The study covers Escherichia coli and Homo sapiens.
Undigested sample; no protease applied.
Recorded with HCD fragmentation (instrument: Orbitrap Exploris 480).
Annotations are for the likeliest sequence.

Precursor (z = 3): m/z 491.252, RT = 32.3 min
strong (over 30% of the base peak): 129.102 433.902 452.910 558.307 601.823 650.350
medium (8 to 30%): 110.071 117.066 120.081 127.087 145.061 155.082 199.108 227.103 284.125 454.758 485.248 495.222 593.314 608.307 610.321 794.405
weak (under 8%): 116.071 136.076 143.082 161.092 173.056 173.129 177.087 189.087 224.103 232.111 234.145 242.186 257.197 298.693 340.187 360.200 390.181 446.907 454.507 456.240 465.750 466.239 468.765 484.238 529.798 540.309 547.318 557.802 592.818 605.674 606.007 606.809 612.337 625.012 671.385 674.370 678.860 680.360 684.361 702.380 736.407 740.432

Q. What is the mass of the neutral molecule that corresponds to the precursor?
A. From (m/z − 1.00728) × 3 we get 1470.734 Da.

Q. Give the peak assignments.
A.
mz,ion
360.200,y4
465.750,y8++
529.798,y9++
558.307,y10++
601.823,y11++
650.350,y12++
433.902,y12+++
678.860,y13++
452.910,y13+++
173.056,b2
592.818,y11-H2O++
593.314,y11-NH3++
145.061,a2
485.248,p-H2O+++

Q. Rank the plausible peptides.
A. DGPSGKLWRDGRGA (0.99)